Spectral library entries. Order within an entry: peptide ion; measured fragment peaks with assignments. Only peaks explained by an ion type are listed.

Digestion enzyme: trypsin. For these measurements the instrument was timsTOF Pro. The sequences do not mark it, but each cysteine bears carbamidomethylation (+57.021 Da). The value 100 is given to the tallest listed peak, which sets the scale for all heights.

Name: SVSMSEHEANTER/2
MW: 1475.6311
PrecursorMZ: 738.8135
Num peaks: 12
396.146 12 int. EHE
492.209 11 b5
536.734 16 y9++
590.281 19 y5
645.765 100 y11++
719.319 31 y6
729.818 13 precursor-H2O++
730.301 13 precursor-NH3++
758.304 13 b7
856.379 27 y7
958.387 11 b9
1290.534 11 y11
Conf.: 99%